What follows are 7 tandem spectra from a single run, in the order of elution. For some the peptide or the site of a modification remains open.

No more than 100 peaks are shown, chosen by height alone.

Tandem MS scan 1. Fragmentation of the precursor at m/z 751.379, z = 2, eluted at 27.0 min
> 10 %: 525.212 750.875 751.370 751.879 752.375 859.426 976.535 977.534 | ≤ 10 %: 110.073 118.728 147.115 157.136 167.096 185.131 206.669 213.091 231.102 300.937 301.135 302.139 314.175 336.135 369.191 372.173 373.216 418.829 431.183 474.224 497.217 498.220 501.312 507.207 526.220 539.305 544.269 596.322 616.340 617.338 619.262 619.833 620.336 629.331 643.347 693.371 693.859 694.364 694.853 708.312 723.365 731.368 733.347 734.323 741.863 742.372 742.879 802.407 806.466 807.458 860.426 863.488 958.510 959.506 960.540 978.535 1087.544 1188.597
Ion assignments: 147.115 y1, 373.216 y3, 501.312 y4, 616.340 y5, 731.368 y6, 802.407 y7, 859.426 y8, 1087.544 y10, 1188.597 y11, 185.131 b2, 314.175 b3, 544.269 b5, 157.136 a2, 742.372 parent-H2O++, 302.139 internal AET, 431.183 internal AETE, 617.338 y5 M+1, 742.879 parent-H2O++ M+1, 860.426 y8 M+1
Call: IAETEVGAN[+0.9840]DKPEK (99%)

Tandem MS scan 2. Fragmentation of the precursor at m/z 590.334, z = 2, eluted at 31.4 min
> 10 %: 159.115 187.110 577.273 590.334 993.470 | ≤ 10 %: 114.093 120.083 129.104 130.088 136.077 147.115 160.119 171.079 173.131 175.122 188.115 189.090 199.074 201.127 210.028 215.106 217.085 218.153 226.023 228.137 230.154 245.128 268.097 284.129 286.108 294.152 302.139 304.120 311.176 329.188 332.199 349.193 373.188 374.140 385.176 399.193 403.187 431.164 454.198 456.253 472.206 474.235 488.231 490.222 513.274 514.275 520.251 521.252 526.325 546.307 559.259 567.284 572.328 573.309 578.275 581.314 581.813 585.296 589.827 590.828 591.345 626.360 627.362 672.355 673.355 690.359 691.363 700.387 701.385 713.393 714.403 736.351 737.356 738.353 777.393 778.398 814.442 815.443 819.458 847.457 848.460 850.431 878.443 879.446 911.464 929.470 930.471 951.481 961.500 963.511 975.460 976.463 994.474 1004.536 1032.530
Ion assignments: 147.115 y1, 218.153 y2, 332.199 y3, 700.387 b7, 847.457 b8, 961.500 b9, 1032.530 b10, 129.104 y1-H2O, 130.088 y1-NH3, 201.127 y2-NH3, 690.359 y7-H2O, 1004.536 y10-H2O, 819.458 a8, 581.314 parent-NH3++, 589.827 parent++, 120.083 Imm-F, 581.813 parent-NH3++ M+1, 590.334 parent++ M+1, 691.363 y7-H2O M+1, 701.385 b7 M+1, 848.460 b8 M+1
Call: RNSLGTAFNAK as its M+1 isotope (25%)

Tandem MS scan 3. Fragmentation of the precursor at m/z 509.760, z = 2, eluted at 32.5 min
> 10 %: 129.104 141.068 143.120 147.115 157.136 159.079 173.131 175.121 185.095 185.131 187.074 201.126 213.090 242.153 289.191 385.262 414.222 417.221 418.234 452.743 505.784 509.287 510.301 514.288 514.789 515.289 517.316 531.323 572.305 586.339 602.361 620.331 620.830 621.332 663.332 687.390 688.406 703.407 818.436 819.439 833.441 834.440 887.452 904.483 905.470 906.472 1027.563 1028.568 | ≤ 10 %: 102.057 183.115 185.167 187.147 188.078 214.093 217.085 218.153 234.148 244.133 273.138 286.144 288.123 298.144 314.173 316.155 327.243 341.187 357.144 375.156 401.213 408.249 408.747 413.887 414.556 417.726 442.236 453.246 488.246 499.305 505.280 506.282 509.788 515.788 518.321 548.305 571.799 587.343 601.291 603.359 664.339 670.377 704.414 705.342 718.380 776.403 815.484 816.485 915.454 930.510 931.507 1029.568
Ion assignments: 175.121 y1, 517.316 y5, 499.305 y5-H2O, 518.321 y5 M+1
Call: DNDGVGTLAR as its M+1 isotope (45%)

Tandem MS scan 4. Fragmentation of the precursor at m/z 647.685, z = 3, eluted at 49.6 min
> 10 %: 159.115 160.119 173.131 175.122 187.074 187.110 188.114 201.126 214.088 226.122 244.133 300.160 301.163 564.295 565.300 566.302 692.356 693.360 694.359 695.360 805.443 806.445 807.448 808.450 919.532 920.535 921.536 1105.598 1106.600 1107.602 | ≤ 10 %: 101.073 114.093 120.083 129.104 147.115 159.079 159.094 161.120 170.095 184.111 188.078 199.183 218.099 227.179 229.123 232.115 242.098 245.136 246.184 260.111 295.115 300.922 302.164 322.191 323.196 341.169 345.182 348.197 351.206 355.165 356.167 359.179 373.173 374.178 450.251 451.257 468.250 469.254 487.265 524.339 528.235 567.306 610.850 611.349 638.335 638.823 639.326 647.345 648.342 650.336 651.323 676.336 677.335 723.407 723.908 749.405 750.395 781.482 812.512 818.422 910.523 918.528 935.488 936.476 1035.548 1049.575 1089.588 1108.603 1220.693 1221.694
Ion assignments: 175.122 y1, 524.339 y4, 781.482 y7, 910.523 y8, 1220.693 y11, 610.850 y11++, 723.407 y13++, 201.126 b2, 348.197 b3, 173.131 a2, 101.073 Imm-Q, 120.083 Imm-F, 611.349 y11++ M+1, 723.908 y13++ M+1, 1221.694 y11 M+1
Call: TVFM[+15.9949]PQPNVESAVVHLR as its M+1 isotope (95%)

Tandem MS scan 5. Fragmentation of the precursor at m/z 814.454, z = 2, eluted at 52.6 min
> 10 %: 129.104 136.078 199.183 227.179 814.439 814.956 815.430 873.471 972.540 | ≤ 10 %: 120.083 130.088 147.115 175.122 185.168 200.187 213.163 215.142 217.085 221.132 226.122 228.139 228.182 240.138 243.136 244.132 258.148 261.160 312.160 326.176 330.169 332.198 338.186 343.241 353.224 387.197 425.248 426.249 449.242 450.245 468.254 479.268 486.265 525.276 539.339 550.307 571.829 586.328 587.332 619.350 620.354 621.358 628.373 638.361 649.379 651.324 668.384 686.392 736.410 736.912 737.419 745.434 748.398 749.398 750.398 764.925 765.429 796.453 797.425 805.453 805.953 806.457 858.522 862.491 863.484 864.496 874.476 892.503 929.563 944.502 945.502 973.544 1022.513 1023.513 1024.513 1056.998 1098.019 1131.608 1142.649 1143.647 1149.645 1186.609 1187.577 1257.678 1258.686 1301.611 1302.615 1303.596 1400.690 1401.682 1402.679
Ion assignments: 147.115 y1, 261.160 y2, 332.198 y3, 479.268 y4, 550.307 y5, 649.379 y6, 736.410 y7, 873.471 y8, 972.540 y9, 1142.649 y11, 571.829 y11++, 1257.678 y12, 764.925 y15++, 258.148 b3, 486.265 b5, 892.503 b9, 1149.645 b12, 130.088 y1-NH3, 244.132 y2-NH3, 240.138 b3-H2O, 353.224 b4-H2O, 468.254 b5-H2O, 525.276 b6-H2O, 638.361 b7-H2O, 129.104 a2, 805.453 parent-H2O++, 312.160 internal TLN[+0.9840]-H2O, 330.169 internal TLN[+0.9840], 387.197 internal GTLN[+0.9840], 120.083 Imm-F, 737.419 y7 M+1, 765.429 y15++ M+1, 805.953 parent-H2O++ M+1, 806.457 parent-H2O++ M+2, 874.476 y8 M+1, 973.544 y9 M+1, 1143.647 y11 M+1, 1258.686 y12 M+1
Call: VGTLN[+0.9840]GIVHSVAFANK (99%)

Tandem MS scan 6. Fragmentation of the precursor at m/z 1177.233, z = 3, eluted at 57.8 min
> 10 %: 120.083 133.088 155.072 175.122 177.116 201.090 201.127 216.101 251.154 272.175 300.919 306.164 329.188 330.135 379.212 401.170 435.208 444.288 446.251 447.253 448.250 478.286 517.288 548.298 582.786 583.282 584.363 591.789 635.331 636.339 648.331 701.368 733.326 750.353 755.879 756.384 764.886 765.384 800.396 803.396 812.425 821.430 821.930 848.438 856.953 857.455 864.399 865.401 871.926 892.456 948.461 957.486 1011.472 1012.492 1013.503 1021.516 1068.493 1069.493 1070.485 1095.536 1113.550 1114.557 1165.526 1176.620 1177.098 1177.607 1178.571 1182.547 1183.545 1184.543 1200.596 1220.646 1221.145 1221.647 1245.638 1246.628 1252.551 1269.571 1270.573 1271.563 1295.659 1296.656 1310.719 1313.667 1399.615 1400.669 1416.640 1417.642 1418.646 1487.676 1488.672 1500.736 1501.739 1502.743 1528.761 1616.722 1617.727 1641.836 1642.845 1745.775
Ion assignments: 175.122 y1, 306.164 y2, 435.208 y3, 548.298 y4, 635.331 y5, 750.353 y6, 864.399 y7, 1011.472 y8, 1068.493 y9, 1182.547 y10, 1269.571 y11, 1416.640 y12, 1487.676 y13, 1616.722 y14, 1745.775 y15, 251.154 b2, 379.212 b3, 478.286 b4, 1012.492 b9, 1113.550 b10, 1200.596 b11, 1313.667 b12, 1528.761 b14, 764.886 b14++, 1641.836 b15, 821.430 b15++, 856.953 b16++, 892.456 b17++, 1021.516 b19++, 733.326 y6-NH3, 1165.526 y10-NH3, 1252.551 y11-NH3, 1399.615 y12-NH3, 1095.536 b10-H2O, 591.789 b11-H2O++, 1295.659 b12-H2O, 648.331 b12-H2O++, 755.879 b14-H2O++, 812.425 b15-H2O++, 848.438 b16-NH3++, 948.461 b18-NH3++, 201.090 internal AE, 201.127 internal VT, 216.101 internal SQ, 329.188 internal QVT, 330.135 internal AEE, 401.170 internal AAEE, 120.083 Imm-F, 636.339 y5 M+1, 756.384 b14-H2O++ M+1, 765.384 b14++ M+1, 821.930 b15++ M+1, 857.455 b16++ M+1, 865.401 y7 M+1, 1013.503 b9 M+1, 1069.493 y9 M+1, 1114.557 b10 M+1, 1183.545 y10 M+1, 1184.543 y10 M+2, 1270.573 y11 M+1, 1296.656 b12-H2O M+1, 1417.642 y12 M+1, 1418.646 y12 M+2, 1488.672 y13 M+1, 1617.727 y14 M+1, 1642.845 b15 M+1
Call: IHQVTTTC[+57.0215]ATSISQIAAEEAFSNGFNDSLEMR as its M+1 isotope (99%)

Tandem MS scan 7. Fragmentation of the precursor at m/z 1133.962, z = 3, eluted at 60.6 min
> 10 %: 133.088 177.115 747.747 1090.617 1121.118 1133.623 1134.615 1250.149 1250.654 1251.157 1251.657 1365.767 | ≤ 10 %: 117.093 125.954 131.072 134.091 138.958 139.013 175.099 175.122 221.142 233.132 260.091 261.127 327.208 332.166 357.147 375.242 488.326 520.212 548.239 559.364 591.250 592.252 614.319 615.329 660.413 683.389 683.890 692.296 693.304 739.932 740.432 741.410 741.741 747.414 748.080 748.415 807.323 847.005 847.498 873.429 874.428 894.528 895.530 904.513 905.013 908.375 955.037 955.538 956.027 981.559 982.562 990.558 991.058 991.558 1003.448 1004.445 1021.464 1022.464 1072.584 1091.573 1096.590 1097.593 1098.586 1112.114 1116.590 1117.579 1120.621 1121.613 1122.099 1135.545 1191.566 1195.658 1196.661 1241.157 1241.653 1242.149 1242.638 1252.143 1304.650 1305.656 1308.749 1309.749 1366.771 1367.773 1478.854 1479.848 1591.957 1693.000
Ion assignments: 175.122 y1, 1365.767 b14, 683.389 b14++, 1478.854 b15, 739.932 b15++, 683.890 b14++ M+1, 740.432 b15++ M+1, 1366.771 b14 M+1, 1367.773 b14 M+2, 1479.848 b15 M+1
Call: VAEQGISVKITPAAIDVVASAGFDPEYGARPIR as its M+2 isotope (45%)

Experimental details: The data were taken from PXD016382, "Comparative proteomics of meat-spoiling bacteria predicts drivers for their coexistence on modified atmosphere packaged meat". The protease here was trypsin. Spectra from Q Exactive HF-X, fragmentation method HCD.